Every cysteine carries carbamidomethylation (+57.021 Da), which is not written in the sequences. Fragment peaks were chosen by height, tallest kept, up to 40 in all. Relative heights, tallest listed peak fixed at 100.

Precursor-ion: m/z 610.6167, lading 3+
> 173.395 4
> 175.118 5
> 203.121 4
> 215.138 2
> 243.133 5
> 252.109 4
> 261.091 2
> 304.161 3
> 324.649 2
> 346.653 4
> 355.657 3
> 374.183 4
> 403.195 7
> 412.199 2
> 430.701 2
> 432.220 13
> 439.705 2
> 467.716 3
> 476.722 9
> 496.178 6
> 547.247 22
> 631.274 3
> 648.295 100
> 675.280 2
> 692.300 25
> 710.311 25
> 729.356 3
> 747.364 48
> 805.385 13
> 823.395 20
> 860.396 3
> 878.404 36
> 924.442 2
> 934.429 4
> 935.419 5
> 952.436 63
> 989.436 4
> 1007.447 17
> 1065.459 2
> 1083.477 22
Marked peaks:
175.12	y1+
304.16	y2+
432.22	y3+
547.25	y4+
648.30	y5+
324.65	y5++
747.36	y6+
374.18	y6++
878.40	y7+
439.71	y7++
1007.45	y8+
252.11	b2+
496.18	b4+
710.31	b6+
355.66	b6++
823.40	b7+
412.20	b7++
952.44	b8+
476.72	b8++
1083.48	b9+
631.27	y5-NH3+
729.36	y6-H2O+
860.40	y7-H2O+
430.70	y7-H2O++
989.44	y8-H2O+
692.30	b6-H2O+
346.65	b6-H2O++
805.39	b7-H2O+
403.20	b7-H2O++
934.43	b8-H2O+
935.42	b8-NH3+
467.72	b8-H2O++
1065.46	b9-H2O+
924.44	a8+
215.14	int(LT)
243.13	int(EL)
261.09	int(EM)
Suggested sequence: NHDELTLEMVTDQER, 98%
Formula: C74H120N22O30S
Monoisotopic mass: 1828.8261 Da
Matched intensity: 98%
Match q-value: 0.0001
Protein: maltose alpha-D-glucosyltransferase (treS, A0A0D8FYM6)
Species: Ferrimicrobium acidiphilum

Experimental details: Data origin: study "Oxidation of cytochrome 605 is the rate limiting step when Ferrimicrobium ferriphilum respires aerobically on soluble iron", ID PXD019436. This sample is of Ferrimicrobium acidiphilum DSM 19497 origin. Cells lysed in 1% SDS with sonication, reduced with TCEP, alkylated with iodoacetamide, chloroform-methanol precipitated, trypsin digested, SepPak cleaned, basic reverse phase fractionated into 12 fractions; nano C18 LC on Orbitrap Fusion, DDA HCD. The proteins underwent trypsin digestion. Run on Orbitrap Fusion, fragmented with HCD.